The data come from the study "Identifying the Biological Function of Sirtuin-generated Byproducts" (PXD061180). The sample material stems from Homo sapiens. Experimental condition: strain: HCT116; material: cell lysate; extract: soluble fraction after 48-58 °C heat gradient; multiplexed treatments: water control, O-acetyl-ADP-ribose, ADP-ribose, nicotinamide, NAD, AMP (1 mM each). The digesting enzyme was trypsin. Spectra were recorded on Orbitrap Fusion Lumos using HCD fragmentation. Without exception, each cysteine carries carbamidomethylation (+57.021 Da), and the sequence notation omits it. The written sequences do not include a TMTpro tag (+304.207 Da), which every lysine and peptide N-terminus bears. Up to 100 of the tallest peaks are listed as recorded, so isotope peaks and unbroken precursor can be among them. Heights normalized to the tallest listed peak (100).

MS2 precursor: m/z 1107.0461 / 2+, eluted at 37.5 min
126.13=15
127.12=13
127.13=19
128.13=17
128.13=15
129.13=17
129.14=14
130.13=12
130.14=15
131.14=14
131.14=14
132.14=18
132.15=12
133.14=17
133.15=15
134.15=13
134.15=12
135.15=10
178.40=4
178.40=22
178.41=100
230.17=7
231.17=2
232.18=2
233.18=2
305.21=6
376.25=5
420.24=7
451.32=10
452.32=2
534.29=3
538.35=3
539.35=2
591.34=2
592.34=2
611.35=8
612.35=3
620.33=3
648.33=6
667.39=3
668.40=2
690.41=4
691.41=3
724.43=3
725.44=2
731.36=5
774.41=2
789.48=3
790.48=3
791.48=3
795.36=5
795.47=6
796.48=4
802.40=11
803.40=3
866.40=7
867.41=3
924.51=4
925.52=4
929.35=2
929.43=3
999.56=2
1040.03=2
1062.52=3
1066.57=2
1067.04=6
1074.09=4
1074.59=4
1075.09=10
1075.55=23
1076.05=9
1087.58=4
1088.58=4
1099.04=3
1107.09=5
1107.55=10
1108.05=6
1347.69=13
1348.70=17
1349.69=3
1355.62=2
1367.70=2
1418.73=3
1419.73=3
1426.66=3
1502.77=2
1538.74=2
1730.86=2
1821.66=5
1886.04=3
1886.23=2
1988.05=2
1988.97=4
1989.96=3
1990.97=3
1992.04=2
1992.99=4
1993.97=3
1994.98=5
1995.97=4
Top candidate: DNNM[Oxidation]APYYEALCK (secure, 99%)
Molecular formula: C84[13C]14H151N19[15N]4O30S2
Error: -0.6 ppm
Share of listed intensity explained: 57%
Backbone bonds with an ion: 11 of 12
Organism: Homo sapiens
Precursor neutral mass: 2212.078 Da
Residues the ladder does not order: P6-Y7
Peak annotations: [(451.32, "y1 +K"), (611.35, "y2 +C"), (724.43, "y3 +L"), (795.47, "y4 +A"), (924.51, "y5 +E"), (1087.58, "y6 +Y"), (1347.69, "y8 +PY"), (1418.73, "y9 +A"), (420.24, "b1 +D"), (534.29, "b2 +N"), (648.33, "b3 +N"), (795.36, "b4 +M[Oxidation]"), (866.40, "b5 +A"), (731.36, "b4-CH4SO"), (802.40, "b5-CH4SO"), (1062.52, "b7-CH4SO"), (1538.74, "b11-CH4SO"), (620.33, "a3"), (305.21, "cleaved tag"), (126.13, "reporter ion"), (127.12, "reporter ion"), (127.13, "reporter ion"), (128.13, "reporter ion"), (128.13, "reporter ion"), (129.13, "reporter ion"), (129.14, "reporter ion"), (130.13, "reporter ion"), (130.14, "reporter ion"), (131.14, "reporter ion"), (131.14, "reporter ion"), (132.14, "reporter ion"), (132.15, "reporter ion"), (133.14, "reporter ion"), (133.15, "reporter ion"), (134.15, "reporter ion"), (134.15, "reporter ion"), (135.15, "reporter ion"), (452.32, "y1 iso1"), (612.35, "y2 iso1"), (725.44, "y3 iso1"), (796.48, "y4 iso1"), (803.40, "b5-CH4SO iso1"), (867.41, "b5 iso1"), (925.52, "y5 iso1"), (1088.58, "y6 iso1"), (1348.70, "y8 iso1"), (1349.69, "y8 iso2"), (1419.73, "y9 iso1")]